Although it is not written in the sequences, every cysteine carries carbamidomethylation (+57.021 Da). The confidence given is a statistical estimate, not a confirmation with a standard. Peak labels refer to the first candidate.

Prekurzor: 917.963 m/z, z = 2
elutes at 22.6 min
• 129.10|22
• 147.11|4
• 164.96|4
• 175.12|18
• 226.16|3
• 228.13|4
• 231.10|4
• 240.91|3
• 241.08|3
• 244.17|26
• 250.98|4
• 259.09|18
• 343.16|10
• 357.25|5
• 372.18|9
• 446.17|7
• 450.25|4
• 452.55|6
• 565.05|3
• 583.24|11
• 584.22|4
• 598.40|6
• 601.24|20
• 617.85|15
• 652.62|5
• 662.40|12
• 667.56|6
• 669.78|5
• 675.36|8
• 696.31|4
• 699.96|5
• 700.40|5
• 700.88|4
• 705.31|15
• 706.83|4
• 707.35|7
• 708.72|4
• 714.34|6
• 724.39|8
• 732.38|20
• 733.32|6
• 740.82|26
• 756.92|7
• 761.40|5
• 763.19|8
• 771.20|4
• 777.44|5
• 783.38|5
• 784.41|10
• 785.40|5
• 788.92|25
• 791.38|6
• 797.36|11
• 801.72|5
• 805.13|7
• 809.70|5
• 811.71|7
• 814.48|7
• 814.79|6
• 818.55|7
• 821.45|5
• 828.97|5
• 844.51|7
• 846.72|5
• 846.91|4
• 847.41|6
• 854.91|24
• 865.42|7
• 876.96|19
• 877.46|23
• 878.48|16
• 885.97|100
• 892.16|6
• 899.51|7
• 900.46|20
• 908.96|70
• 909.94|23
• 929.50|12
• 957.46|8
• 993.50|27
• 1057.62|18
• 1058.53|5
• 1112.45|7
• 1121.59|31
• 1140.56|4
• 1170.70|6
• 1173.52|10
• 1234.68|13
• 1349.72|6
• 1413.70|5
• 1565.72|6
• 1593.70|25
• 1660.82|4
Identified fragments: y1 +R = 175.12; y3 +M(ox)K = 450.25; y5 +VI = 662.40; y6 +D = 777.44; y7 +T = 878.48; y8 +D = 993.50; y9 +K = 1121.59; y10 +I = 1234.68; y10^2 = 617.85; y11 +D = 1349.72; y11^2 = 675.36; y12^2 +N = 732.38; y13^2 +I = 788.92; b2 +EE = 259.09; b3 +I = 372.18; b5 +ND = 601.24; b6 +I = 714.34; b8 +KD = 957.46; b10 +TD = 1173.52; b14 = 1660.82; y5-CH4SO = 598.40; y7-CH4SO = 814.48; y13-CH4SO^2 = 756.92; b2-H2O = 241.08; b5-H2O = 583.24; b5-NH3 = 584.22; b6-H2O = 696.31; a2 = 231.10; parent-CH4SO^2 = 885.97; parent-H2O^2 = 908.96; int. IND = 343.16
Peptide call: EEINDIKDTDVIM(ox)KR
Match probability: 99%
Mods: oxidation on M13
Formula: C76H131N21O29S
Explained intensity: 49%
Protein: Cyclic GMP-AMP synthase (CGAS, Q8N884)
Measured neutral mass: 1833.911 Da

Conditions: Taxonomy: Homo sapiens. The study looks for proteins that associate with the DNA sensor cGAS. HEK293A cells expressing SFB-tagged cGAS or an empty vector, infected with HSV-1 or mock-infected, were used for S-protein pull-down followed by mass spectrometry. PCBP2 was then followed up as a negative regulator of cGAS activity. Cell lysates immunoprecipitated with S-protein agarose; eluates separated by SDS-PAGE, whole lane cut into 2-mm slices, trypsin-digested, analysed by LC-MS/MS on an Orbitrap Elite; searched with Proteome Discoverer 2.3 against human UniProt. The enzyme used for digestion was trypsin. The measurements used LTQ Orbitrap Elite as the mass spectrometer and HCD for fragmentation.